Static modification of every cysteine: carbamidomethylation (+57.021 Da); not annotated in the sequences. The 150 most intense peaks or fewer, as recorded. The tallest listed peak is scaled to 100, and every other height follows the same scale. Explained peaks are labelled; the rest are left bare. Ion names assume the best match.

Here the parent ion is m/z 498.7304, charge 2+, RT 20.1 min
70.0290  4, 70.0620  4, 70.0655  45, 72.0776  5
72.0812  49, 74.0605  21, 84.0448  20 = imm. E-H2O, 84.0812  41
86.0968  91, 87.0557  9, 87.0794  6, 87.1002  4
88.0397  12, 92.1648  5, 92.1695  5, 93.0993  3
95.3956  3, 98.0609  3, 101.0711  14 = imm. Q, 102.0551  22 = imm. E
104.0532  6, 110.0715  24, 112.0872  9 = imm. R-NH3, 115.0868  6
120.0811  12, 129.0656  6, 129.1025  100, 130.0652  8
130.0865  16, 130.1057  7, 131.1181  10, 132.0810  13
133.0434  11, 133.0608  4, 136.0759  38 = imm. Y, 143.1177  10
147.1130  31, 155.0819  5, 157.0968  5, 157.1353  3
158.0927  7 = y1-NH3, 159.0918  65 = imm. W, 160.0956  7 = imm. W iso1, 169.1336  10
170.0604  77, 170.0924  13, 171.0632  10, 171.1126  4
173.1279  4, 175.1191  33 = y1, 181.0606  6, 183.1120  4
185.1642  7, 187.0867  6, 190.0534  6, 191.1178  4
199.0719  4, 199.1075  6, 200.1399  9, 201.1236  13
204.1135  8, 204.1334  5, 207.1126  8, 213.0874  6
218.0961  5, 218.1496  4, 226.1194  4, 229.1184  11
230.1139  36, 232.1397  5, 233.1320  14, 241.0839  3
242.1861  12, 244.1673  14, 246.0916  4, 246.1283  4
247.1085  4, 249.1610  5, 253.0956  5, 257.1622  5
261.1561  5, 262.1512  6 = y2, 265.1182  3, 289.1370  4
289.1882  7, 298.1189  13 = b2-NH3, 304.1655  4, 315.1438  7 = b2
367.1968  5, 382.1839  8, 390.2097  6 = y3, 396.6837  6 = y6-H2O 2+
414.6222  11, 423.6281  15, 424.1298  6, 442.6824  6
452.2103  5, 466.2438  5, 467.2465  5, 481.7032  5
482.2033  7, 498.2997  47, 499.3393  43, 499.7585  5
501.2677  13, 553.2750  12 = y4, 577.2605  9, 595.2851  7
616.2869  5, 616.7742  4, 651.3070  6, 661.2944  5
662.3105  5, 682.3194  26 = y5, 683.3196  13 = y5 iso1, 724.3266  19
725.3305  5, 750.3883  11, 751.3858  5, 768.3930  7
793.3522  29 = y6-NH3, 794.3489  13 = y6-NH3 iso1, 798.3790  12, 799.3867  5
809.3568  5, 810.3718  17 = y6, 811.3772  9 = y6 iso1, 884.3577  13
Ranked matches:
1. WQEYQSR	firm, 99%
Precursor error: +0.2 ppm | Bonds covered: 6 of 6 | Source protein: Microtubule-actin cross-linking factor 1, isoforms 1/2/3/4 (Macf1, Q9QXZ0) | Protein positions: 316-322 | Protein's organism: Mus musculus | Stretches of unproven order: none
Probably mixed in: ICEEAYGR (2+), giving y2 232.1397, y4 466.2438, y5 595.2851, y6 724.3266, y7 884.3577

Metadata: The origin of the sample is Mus musculus. The sample: material: brain tryptic digest; dose: 100 ng peptide injected. Digested with trypsin. How were the spectra acquired? On Q Exactive, using HCD.